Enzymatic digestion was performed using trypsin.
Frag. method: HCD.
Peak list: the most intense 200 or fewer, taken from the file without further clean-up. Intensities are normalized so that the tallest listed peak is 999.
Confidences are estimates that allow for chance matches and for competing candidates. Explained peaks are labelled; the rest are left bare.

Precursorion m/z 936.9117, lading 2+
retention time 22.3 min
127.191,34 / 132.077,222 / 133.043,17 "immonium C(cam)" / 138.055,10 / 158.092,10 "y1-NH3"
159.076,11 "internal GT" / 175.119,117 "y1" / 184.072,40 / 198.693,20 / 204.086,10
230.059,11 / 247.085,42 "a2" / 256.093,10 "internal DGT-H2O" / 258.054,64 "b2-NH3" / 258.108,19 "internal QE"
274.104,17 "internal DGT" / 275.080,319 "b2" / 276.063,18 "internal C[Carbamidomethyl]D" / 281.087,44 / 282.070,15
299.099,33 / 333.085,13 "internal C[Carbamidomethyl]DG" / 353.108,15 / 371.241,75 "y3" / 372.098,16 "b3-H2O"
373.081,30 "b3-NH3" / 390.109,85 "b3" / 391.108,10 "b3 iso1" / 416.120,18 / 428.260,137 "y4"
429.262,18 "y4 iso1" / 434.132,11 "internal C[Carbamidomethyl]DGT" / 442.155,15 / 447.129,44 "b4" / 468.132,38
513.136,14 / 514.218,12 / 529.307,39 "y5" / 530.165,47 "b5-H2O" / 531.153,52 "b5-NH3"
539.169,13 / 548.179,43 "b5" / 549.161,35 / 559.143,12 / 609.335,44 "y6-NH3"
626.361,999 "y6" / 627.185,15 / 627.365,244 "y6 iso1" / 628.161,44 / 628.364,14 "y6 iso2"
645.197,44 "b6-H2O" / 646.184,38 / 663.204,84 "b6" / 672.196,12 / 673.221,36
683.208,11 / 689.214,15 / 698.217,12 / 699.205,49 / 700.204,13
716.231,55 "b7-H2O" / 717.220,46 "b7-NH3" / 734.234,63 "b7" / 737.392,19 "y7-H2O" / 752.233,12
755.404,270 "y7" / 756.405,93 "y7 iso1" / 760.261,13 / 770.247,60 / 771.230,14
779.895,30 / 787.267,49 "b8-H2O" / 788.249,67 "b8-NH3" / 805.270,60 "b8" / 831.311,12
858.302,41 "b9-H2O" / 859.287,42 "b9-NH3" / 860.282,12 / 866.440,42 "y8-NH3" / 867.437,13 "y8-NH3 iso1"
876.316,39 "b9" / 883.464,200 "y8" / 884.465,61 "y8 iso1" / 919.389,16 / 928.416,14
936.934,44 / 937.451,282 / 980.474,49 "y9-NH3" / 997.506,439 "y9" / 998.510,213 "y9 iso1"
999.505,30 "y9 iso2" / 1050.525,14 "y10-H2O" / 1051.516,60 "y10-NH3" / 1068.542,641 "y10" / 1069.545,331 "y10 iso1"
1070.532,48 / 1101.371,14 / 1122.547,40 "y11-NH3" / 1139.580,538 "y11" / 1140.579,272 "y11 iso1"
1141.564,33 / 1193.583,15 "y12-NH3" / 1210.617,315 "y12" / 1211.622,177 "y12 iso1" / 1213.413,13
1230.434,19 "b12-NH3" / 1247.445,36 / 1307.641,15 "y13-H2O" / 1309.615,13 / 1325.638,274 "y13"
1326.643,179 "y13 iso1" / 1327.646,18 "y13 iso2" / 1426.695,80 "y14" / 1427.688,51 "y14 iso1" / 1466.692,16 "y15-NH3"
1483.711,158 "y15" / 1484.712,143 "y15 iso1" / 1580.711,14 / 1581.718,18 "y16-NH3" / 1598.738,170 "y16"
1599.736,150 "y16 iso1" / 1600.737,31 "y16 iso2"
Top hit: NC[Carbamidomethyl]DGTDAAANQEPTGPVR (99%)
Mods: carbamidomethylation on C2
Formula: C73H117N25O31S
Calculated monoisotopic mass: 1871.8068 Da
Error: +1.1 ppm
Matched intensity: 84%
Bonds covered: 15 of 17